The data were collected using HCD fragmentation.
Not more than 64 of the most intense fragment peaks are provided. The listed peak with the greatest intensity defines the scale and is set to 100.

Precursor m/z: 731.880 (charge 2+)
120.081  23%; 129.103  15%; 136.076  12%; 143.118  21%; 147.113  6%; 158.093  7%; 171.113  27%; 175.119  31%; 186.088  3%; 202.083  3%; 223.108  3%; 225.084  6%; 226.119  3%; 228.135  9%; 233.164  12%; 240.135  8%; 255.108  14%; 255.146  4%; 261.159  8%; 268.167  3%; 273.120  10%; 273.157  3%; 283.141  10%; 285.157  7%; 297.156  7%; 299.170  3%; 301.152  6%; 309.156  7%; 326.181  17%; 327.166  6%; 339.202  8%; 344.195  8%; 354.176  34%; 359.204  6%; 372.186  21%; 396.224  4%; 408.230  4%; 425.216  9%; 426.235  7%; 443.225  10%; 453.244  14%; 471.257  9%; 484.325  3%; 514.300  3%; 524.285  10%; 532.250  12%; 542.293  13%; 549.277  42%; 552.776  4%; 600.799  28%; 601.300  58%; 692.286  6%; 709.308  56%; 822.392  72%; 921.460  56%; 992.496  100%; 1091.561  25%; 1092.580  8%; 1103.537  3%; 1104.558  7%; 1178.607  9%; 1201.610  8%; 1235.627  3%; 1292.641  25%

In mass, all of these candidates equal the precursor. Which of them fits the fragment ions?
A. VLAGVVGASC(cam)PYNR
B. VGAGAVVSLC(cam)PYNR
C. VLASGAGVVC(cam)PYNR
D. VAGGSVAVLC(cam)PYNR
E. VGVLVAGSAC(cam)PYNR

Pick D, VAGGSVAVLC(cam)PYNR. b and y ion matches: 3 for A, 8 for B, 3 for C, 16 for D and 3 for E.

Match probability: 0.99
Fragment assignments:
175.119: y1
549.277: y4
709.308: y5
822.392: y6
921.460: y7
992.496: y8
1091.561: y9
1178.607: y10
1235.627: y11
1292.641: y12
171.113: b2
228.135: b3
285.157: b4
372.186: b5
471.257: b6
542.293: b7
158.093: y1-NH3
532.250: y4-NH3
692.286: y5-NH3
354.176: b5-H2O
453.244: b6-H2O
524.285: b7-H2O
143.118: a2
344.195: a5
514.300: a7
186.088: int. AGG
202.083: int. GGS
273.120: int. AGGS
301.152: int. GGSV
136.076: Imm-Y